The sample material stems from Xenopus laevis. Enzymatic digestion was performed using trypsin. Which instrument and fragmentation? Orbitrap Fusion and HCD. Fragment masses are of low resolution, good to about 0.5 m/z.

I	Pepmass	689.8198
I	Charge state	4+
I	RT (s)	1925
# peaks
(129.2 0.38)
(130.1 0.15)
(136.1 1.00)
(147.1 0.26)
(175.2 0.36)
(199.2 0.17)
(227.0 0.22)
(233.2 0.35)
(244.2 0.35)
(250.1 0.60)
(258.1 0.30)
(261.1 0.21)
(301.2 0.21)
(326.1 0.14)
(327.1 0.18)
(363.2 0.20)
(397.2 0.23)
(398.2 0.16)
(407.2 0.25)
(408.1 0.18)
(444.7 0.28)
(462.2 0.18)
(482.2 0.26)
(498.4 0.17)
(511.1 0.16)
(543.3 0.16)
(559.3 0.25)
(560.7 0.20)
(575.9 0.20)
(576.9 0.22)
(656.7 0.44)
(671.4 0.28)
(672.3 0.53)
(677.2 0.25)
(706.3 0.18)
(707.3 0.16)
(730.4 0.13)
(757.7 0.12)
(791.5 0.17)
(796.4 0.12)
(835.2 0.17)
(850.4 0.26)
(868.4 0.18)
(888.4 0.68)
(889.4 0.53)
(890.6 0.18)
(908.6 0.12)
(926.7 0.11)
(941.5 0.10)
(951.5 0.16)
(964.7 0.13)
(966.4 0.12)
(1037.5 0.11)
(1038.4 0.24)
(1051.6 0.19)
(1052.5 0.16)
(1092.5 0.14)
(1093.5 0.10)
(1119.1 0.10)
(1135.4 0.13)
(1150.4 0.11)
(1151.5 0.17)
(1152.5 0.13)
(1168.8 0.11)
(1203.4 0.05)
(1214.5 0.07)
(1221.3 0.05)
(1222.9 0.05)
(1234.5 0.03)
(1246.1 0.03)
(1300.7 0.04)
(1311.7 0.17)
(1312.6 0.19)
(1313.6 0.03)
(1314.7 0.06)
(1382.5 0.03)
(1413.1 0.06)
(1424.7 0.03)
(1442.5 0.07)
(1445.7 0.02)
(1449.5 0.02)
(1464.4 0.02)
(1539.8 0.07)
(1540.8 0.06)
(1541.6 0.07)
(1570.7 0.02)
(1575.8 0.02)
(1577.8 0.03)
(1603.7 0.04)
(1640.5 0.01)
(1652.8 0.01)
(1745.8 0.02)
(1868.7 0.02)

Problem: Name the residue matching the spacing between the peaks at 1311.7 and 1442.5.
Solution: The difference is 130.8, which corresponds to methionine (M), residue mass 131.0.

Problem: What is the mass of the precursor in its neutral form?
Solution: Subtract 1.00728 from the m/z and multiply the result by 4: 2755.250 Da.

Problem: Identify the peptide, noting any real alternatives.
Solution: NYQNDGYPHQPMPYYPQQKPYK
Posterior probability: 98%

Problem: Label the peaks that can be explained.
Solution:
  136.1 imm(Y)
  888.4 y7
  250.1 a2
  656.7 y10++
  129.2 y1-H2O
  444.7 y7++
  147.1 y1
  407.2 y3
  1038.4 b17-H2O++
  1312.6 y21-H2O++
  1051.6 y8
  1311.7 y10
  791.5 y6
  951.5 y15++
  1052.5 y8 13C
  1119.1 y18++
  1214.5 y9
  1539.8 y12
  1442.5 y11
  1314.7 b11
  1540.8 y12 13C
  1445.7 b12
  1868.7 b15

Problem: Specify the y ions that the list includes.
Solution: y1, y3, y6, y7, y8, y9, y10, y11, y12, y15 and y18.

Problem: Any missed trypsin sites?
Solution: None were missed.

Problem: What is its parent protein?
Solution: Maternal B9.15 protein (P40745), residues 188 to 209.

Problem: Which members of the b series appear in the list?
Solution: b11, b12 and b15.